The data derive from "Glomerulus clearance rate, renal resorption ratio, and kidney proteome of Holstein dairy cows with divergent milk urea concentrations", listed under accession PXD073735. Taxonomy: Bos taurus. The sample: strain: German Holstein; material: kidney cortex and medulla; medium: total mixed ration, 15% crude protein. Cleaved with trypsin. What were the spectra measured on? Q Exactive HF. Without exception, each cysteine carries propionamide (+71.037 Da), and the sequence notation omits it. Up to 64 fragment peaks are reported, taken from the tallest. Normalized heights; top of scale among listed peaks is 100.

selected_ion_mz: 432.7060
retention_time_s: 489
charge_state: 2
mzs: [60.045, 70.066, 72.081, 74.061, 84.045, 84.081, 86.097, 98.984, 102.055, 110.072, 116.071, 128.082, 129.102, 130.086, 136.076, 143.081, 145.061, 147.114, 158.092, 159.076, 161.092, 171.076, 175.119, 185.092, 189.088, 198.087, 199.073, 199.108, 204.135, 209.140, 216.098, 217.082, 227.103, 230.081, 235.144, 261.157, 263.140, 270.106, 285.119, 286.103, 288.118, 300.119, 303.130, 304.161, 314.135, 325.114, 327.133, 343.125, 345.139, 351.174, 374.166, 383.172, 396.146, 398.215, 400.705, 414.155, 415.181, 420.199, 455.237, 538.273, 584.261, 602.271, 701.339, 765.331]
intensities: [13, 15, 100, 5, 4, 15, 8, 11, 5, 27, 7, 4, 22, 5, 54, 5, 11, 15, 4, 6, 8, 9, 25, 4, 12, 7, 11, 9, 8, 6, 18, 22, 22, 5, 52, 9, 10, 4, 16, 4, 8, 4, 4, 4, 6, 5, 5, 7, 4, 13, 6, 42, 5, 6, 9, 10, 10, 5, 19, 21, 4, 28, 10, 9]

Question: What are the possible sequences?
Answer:
1. VYM(+15.99)GHGGK (confidence 99%)

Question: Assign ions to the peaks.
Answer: 147.114 is y1, 204.135 is y2, 261.157 is y3, 398.215 is y4, 455.237 is y5, 602.271 is y6, 765.331 is y7, 383.172 is y7²⁺, 263.140 is b2, 129.102 is y1-H2O, 130.086 is y1-NH3, 538.273 is y6-CH4SO, 701.339 is y7-CH4SO, 351.174 is y7-CH4SO²⁺, 235.144 is a2, 400.705 is prec-CH4SO²⁺, 72.081 is imm. V, 84.081 is imm. K-NH3, 110.072 is imm. H, 136.076 is imm. Y

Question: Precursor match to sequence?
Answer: The error is +1.7 ppm, given a calculated m/z of 432.7053.

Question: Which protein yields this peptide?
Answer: Cytosolic non-specific dipeptidase (CNDP2, Q3ZC84), residues 376 to 383.

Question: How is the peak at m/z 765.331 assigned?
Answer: At m/z 765.331 the ion is y7, which denotes the last 7 residues (YMGHGGK), charge 1+.